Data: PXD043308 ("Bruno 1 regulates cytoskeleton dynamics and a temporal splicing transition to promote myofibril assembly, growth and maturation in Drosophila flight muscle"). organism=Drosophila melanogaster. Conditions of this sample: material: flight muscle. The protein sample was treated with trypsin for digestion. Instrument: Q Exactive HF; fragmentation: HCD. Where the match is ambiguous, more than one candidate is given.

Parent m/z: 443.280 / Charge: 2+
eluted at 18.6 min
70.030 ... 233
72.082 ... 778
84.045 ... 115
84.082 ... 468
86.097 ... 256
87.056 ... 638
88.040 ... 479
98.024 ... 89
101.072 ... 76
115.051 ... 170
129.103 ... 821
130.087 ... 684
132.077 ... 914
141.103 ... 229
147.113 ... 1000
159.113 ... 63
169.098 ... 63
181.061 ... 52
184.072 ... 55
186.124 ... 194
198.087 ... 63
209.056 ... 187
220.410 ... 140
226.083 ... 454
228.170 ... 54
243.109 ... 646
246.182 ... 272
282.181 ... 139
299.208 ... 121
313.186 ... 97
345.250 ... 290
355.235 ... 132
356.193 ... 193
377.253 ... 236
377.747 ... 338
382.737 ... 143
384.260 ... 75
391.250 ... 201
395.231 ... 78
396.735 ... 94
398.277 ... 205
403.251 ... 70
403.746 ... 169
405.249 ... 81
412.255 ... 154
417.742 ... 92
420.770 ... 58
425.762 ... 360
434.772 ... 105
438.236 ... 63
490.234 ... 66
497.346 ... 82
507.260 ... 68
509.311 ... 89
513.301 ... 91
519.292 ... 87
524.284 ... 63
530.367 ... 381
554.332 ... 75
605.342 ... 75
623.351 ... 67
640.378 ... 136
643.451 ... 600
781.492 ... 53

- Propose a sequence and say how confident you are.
  NQLK[Carbamidomethyl]VVK
Posterior probability: 0.90

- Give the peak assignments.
  y_1 at 147.11, y_2 at 246.18, y_3 at 345.25, y_4 at 530.37, y_5 at 643.45, b_2 at 243.11, b_3 at 356.19, b_5 at 640.38, y_1-H2O at 129.10, y_1-NH3 at 130.09, y_2-H2O at 228.17, y_6-NH3 2+ at 377.75, b_2-NH3 at 226.08, b_4-NH3 at 524.28, b_5-NH3 at 623.35, a_1 at 87.06, precursor-NH3 2+ at 434.77, int. LK[Carbamidomethyl] at 299.21, int. K[Carbamidomethyl]VV at 384.26, int. LK[Carbamidomethyl]V at 398.28, int. LK[Carbamidomethyl]VV at 497.35, V immonium at 72.08, Q-NH3 immonium at 84.05, K-NH3 immonium at 84.08, L/I immonium at 86.10, Q immonium at 101.07

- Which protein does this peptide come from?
  Troponin I (wupA, P36188), residues 228 to 234; the same sequence is also encoded elsewhere (other genes: 2).